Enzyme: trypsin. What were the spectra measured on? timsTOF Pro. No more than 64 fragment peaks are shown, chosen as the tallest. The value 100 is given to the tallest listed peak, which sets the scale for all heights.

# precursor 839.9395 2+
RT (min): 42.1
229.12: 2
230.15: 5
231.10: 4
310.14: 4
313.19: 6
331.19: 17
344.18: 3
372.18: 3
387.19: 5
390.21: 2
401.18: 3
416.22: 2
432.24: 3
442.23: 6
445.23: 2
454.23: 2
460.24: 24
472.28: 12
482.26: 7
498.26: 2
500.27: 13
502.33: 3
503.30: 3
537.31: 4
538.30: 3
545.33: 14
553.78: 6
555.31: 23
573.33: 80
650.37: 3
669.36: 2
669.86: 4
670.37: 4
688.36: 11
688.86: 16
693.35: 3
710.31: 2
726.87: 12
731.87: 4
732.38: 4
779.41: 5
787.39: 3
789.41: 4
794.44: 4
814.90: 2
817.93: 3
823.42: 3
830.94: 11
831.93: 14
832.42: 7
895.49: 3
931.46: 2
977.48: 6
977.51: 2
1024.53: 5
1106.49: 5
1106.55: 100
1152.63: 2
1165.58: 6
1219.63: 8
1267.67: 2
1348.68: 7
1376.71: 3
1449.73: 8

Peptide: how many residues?
14 residues long.

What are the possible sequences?
1) TKTEIPTEEFISQR (0.99)

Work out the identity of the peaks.
  1106.55 y9
  573.33 b5
  460.24 b4
  555.31 b5-H2O
  331.19 b3
  688.86 b12²⁺
  545.33 a5
  472.28 internal KTEI
  830.94 precursor-H2O²⁺
  1219.63 y10
  1449.73 y12
  1348.68 y11
  442.23 b4-H2O
  313.19 b3-H2O
  553.78 y9²⁺
  230.15 b2
  779.41 y6
  231.10 internal TE
  670.37 b6
  789.41 y13²⁺
  344.18 internal TEI
  503.30 y4
  1376.71 b12
  650.37 y5
  390.21 y3

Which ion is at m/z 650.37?
m/z 650.37, ion y5, the last 5 residues (FISQR), charge 1+.

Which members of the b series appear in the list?
b2, b3, b4, b5, b6 and b12.

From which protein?
Coiled-coil domain-containing protein 25 (XAT740_LOCUS17008, A0A814M4N3, Adineta ricciae), residues 135 to 148 (shared; other genes: 1).

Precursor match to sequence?
m/z calculated: 839.9360. Resulting error: +4.2 ppm.